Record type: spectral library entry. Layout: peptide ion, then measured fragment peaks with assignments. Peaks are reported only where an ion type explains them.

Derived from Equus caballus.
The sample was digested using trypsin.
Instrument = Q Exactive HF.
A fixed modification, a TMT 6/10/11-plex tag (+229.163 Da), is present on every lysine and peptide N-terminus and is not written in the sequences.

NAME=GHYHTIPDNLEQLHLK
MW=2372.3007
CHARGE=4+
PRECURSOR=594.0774
MZ Height ion
110.072 100 H immonium
136.076 10 Y immonium
213.087 8 PD internal
221.103 6 HT-H2O internal
230.170 28 cleaved tag
239.114 4 HT internal
251.150 6 LH internal
287.191 4 b1
313.713 9 y3++
327.130 23 PDN internal
362.690 19 b4++
376.275 43 y1
396.256 9 a2
404.208 44 b5-H2O++
413.213 14 b5++
424.250 31 b2
440.213 8 IPDN internal
460.750 5 b6-H2O++
489.360 41 y2
559.319 15 a3
569.256 7 PDNLE internal
587.313 34 b3
626.418 35 y3
632.817 7 b9++
697.316 4 PDNLEQ internal
718.409 15 y10++
724.374 5 b4
739.502 13 y4
825.417 5 b5
867.560 6 y5
938.504 8 b6
996.603 7 y6
Certainty: 0.99

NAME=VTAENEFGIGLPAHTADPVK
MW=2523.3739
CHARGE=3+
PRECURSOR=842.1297
MZ Height ion
110.072 81 H immonium
120.081 24 F immonium
141.102 5 PA-CO internal
169.097 6 PA internal
209.103 4 AH internal
230.170 83 cleaved tag
239.113 7 HT internal
301.243 8 a1
306.155 6 PAH internal
329.238 14 b1
376.275 45 y1
425.177 7 HTAD internal
430.286 7 b2
475.343 4 y2
489.781 8 y7-H2O++
498.787 5 y7++
501.323 6 b3
572.396 100 y3
573.827 5 y9-H2O++
582.832 5 y9++
593.267 10 PAHTAD internal
630.365 14 b4
687.422 10 y4
744.407 12 b5
758.460 12 y5
859.507 15 y6
873.450 29 b6
996.566 5 y7
1020.519 10 b7
1077.539 34 b8
1162.629 4 a9
1164.655 11 y9
1190.624 8 b9
1247.645 24 b10
1360.730 11 b11
Certainty: 0.99

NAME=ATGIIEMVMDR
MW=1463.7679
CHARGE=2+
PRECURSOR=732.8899
MZ Height ion
158.092 9 y1-NH3
175.119 84 y1
230.170 100 cleaved tag
273.119 12 y2-NH3
273.212 24 a1
301.207 35 b1
402.254 8 b2
404.160 9 y3-NH3
459.276 15 b3
544.365 11 a4
572.361 29 b4
651.295 18 y5
685.444 20 b5
780.338 7 y6
814.487 41 b6
893.421 10 y7
945.527 22 b7
1044.597 8 b8
1063.527 14 y9
1164.575 18 y10
1290.657 6 b10
Certainty: 0.99

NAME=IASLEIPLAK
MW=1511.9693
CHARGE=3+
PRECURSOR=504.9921
MZ Height ion
183.149 43 IP-CO internal
211.144 14 IP internal
230.170 40 cleaved tag
282.181 2 PLA internal
315.259 8 a1
329.228 15 y4++
343.254 15 b1
376.275 35 y1
414.291 14 b2
447.312 93 y2
473.328 3 a3
483.312 7 b3-H2O
501.323 40 b3
560.396 45 y3
586.412 11 a4
596.396 7 b4-H2O
614.407 36 b4
657.449 57 y4
715.454 20 a5
743.449 100 b5
828.538 3 a6
856.533 10 b6
Certainty: 0.99

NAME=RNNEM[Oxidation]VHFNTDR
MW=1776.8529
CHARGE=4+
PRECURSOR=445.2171
MZ Height ion
110.072 100 H immonium
112.087 3 R-NH3 immonium
120.081 49 F immonium
158.092 5 y1-NH3
175.119 27 y1
230.170 7 cleaved tag
262.118 3 FN internal
273.119 4 y2-NH3
290.146 2 y2
307.682 3 b3++
372.203 22 b4++
374.167 2 y3-NH3
391.193 9 y3
395.186 5 y6++
429.221 4 parent-CH4SO++++
483.288 3 b2-NH3
488.209 9 y4-NH3
495.254 3 b6++
505.236 26 y4
635.278 3 y5-NH3
652.305 21 y5
743.399 4 b4
789.360 4 y6
826.436 6 b5-CH4SO
890.434 2 b5
925.505 4 b6-CH4SO
Certainty: 0.99

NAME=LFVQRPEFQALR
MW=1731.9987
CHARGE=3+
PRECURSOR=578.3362
MZ Height ion
112.087 20 R-NH3 immonium
120.081 51 F immonium
157.133 12 AL-CO internal
158.092 26 y1-NH3
175.119 100 y1
185.128 7 AL internal
199.107 6 PE-CO internal
227.102 10 PE internal
230.170 81 cleaved tag
271.176 14 y2-NH3
288.202 7 y2
315.259 15 a1
343.254 39 b1
359.240 7 y3
437.278 17 b5++
487.298 9 y4
490.322 61 b2
550.326 22 b7++
561.395 9 a3
589.390 32 b3
623.861 17 b8++
634.367 31 y5
687.890 37 b9++
695.881 15 y11++
717.447 11 b4
723.408 25 b10++
763.410 14 y6
856.523 10 b5-NH3
860.462 78 y7
1127.598 8 y9-NH3
Certainty: 0.99